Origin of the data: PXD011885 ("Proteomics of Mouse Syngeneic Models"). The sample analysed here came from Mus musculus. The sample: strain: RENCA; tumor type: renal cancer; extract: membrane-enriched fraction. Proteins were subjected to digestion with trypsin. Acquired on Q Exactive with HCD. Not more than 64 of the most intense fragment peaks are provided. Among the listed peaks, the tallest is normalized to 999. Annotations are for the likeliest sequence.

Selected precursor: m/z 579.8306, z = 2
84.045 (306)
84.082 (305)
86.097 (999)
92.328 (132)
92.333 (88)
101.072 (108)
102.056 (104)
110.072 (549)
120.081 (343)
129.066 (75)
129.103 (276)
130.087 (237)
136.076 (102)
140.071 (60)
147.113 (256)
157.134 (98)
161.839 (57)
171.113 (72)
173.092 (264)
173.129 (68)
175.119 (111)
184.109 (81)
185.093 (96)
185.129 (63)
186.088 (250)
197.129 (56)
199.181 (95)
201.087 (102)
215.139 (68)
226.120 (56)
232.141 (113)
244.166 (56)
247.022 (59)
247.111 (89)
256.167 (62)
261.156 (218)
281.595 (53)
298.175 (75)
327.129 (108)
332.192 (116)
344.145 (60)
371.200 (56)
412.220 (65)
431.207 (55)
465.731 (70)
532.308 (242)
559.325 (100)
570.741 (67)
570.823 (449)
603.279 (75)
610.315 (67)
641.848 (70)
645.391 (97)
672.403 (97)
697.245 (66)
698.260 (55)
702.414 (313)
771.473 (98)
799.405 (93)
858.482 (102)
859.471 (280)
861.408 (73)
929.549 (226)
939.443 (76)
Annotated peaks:
| m/z | ion |
|---|---|
| 147.113 | y1 +K |
| 261.156 | y3 +GG |
| 332.192 | y4 +A |
| 532.308 | y6 +SI |
| 645.391 | y7 +I |
| 702.414 | y8 +G |
| 929.549 | y11 +GGL |
| 129.103 | y1-H2O |
| 130.087 | y1-NH3 |
| 327.129 | b4-NH3 |
| 610.315 | b7-NH3 |
| 101.072 | a1 |
| 570.823 | precursor-H2O(2+) |
| 186.088 | internal-AGG |
| 84.045 | imm(Q-NH3) |
| 84.082 | imm(K-NH3) |
| 86.097 | imm(L/I) |
Likeliest peptide: QTGGLGISIAGGK
Estimated confidence: secure, 99%
Modifications: none | Elemental formula: C49H87N15O17 | Protein match: Protein scribble homolog (Scrib, Q80U72) | Protein positions: 720-732 | Observed mass: 1157.647 Da | Residues the ladder does not order: Q1-T2, G3-L5, S8-I9